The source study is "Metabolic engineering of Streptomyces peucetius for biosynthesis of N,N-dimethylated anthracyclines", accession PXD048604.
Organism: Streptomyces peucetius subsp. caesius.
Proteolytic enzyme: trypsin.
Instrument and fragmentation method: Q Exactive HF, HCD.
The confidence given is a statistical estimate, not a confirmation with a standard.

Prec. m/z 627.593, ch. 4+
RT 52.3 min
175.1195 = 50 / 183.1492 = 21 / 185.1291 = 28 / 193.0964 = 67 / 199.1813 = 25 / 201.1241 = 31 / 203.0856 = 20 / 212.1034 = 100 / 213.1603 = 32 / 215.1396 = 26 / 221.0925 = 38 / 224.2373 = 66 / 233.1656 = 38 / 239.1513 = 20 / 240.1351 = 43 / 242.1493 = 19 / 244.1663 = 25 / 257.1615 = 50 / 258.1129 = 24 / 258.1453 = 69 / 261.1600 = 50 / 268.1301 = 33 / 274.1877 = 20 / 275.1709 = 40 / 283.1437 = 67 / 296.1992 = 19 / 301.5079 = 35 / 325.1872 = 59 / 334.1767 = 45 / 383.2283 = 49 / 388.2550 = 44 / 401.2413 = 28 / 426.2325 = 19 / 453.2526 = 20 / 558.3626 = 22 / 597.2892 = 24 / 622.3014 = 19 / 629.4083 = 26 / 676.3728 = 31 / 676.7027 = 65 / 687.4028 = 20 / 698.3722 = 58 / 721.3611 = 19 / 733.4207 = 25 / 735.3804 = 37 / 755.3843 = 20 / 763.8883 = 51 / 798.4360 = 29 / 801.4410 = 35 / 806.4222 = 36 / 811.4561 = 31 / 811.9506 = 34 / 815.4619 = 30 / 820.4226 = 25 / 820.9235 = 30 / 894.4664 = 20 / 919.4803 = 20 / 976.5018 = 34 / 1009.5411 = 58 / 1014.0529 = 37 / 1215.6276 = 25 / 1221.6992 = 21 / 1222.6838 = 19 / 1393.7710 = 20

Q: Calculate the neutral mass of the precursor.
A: Neutral mass = 4 × (m/z − 1.00728) = 2506.343 Da.

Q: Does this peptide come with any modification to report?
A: Nope.

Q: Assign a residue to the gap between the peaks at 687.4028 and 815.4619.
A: Gap of 128.0591 observed, consistent with residue mass 128.0586 for glutamine (Q).

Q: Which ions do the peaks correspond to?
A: 275.1709: y2, 388.2550: y3, 558.3626: y5, 687.4028: y6, 815.4619: y7, 1009.5411: y9, 1221.6992: y11, 1393.7710: y13, 801.4410: y15(2+), 1014.0529: y19(2+), 676.3728: y19(3+), 334.1767: b3, 257.1615: y2-H2O, 258.1453: y2-NH3, 798.4360: y7-NH3, 325.1872: internal PNL, 426.2325: internal PNLT, 676.7027: y19(3+) iso1

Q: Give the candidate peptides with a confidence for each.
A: IGYFPNLTHATALVGHQEGIIQK
ID confidence: almost certain